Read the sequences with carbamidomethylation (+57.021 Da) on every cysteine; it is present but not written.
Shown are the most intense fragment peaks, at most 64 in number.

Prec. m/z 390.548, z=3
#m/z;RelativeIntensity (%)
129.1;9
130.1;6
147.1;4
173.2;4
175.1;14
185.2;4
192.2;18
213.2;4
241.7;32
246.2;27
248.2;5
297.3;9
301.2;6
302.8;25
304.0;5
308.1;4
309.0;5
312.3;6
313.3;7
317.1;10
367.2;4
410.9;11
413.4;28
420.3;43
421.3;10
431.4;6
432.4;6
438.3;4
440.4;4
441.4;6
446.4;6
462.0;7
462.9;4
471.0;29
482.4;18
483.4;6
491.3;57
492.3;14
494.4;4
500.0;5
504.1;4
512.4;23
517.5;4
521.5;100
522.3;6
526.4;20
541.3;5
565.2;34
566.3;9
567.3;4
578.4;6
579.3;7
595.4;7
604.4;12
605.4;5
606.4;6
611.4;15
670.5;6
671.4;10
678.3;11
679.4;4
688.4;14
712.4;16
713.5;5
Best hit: KTDLTEVHAR - firm, 99%
Elemental formula: C49H84N16O17 | Monoisotopic mass: 1168.6200 Da | Cleavages seen: 9 of 9 | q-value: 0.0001 | Protein match: Homoserine kinase (thrB, Q6MLG6) | Protein positions: 119-128 | Precursor neutral mass: 1168.622 Da | Order not fixed by the main ion series: none
Peak identities:
y1	175.1
y2	246.2
y3²⁺	192.2
y4	482.4
y4²⁺	241.7
y5	611.4
y6	712.4
y7²⁺	413.4
y8²⁺	471.0
y9²⁺	521.5
b6	688.4
y5-H2O²⁺	297.3
y9-H2O²⁺	512.4
b2-NH3	213.2
b5-H2O	541.3
y4 M+1	483.4
y6 M+1	713.5

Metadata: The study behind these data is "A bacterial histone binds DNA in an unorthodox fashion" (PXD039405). The peptides come from proteins digested with trypsin. Fragmentation used: CID. Fragment masses are of low resolution, good to about 0.5 m/z.